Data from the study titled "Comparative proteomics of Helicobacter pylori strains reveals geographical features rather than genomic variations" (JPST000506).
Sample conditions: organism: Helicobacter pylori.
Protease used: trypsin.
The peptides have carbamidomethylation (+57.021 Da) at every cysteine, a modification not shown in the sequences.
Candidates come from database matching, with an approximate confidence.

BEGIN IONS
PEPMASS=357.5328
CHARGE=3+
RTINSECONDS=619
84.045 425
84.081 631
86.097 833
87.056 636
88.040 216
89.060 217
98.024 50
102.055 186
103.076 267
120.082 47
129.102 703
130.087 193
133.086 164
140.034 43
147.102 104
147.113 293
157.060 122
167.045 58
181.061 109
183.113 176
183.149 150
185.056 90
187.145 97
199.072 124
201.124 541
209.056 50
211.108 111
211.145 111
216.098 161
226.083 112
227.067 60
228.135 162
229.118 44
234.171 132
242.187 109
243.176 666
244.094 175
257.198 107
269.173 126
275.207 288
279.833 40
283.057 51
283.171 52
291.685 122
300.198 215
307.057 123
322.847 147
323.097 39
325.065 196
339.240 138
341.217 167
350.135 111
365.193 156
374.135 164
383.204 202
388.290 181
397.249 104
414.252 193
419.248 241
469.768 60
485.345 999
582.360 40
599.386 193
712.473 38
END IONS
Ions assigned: y1 147.113, y2 275.207, y3 388.290, y4 485.345, y4++ 243.176, y5 599.386, y5++ 300.198, y6 712.473, y7++ 414.252, b2 244.094, y1-H2O 129.102, y1-NH3 130.087, y2-H2O 257.198, y5-NH3 582.360, y5-NH3++ 291.685, y8-H2O++ 469.768, b2-H2O 226.083, b2-NH3 227.067, a1 87.056, a2 216.098, PL-CO internal 183.149, DL-CO internal 201.124, PL internal 211.145, LN internal 228.135, DL internal 229.118, LK internal 242.187, PLK internal 339.240, imm(E-H2O) 84.045, imm(K-NH3) 84.081, imm(L/I) 86.097, imm(D) 88.040, imm(E) 102.055
Putative IDs:
1) NEDLNPLKK	99%
Elemental formula: C46H79N13O16; Precursor error: -0.2 ppm; Explained intensity: 70%; Backbone bonds with an ion: 7 of 8; Protein match: Small ribosomal subunit protein bS1 (rpsA, P56008); Taxon: Helicobacter pylori; Measured neutral mass: 1069.577 Da; Order taken from the database: N1-E2